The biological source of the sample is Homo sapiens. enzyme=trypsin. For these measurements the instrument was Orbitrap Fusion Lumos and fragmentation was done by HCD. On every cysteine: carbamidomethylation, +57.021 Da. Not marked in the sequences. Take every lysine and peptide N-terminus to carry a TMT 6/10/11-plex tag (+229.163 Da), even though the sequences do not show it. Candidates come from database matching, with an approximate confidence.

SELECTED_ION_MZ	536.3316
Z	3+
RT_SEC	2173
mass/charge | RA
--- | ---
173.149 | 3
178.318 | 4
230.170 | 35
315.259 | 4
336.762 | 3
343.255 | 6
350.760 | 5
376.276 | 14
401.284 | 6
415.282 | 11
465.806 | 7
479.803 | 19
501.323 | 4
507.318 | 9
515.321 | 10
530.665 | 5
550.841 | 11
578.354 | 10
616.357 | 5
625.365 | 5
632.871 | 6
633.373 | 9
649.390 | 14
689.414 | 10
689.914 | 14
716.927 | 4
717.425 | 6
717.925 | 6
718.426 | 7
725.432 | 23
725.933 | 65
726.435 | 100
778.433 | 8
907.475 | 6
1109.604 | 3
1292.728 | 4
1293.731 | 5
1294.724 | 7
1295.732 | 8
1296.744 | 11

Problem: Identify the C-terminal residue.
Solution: Lysine (K)

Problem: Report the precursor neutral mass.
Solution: Neutral mass = 3 × (m/z − 1.00728) = 1605.973 Da.

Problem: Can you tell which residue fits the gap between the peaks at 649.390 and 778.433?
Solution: Gap: 129.043 | Match: glutamate (E) | Residue mass: 129.043

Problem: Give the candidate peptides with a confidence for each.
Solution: LKEEAAMK, probability 99%

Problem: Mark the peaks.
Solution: 230.170 = whole tag, 315.259 = a1, 343.255 = b1, 350.760 = b2 2+, 376.276 = y1, 415.282 = b3 2+, 479.803 = b4 2+, 507.318 = y2, 515.321 = b5 2+, 550.841 = b6 2+, 578.354 = y3, 616.357 = b7 2+, 632.871 = y7 2+, 633.373 = y7 2+ iso1, 649.390 = y4, 778.433 = y5, 907.475 = y6

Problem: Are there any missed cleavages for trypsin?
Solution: The count is 1, after K2.

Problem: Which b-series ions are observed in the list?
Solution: b1, b2, b3, b4, b5, b6 and b7.

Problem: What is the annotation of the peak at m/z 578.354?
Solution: That peak, m/z 578.354, is y3: the last 3 residues (AMK), charge 1+.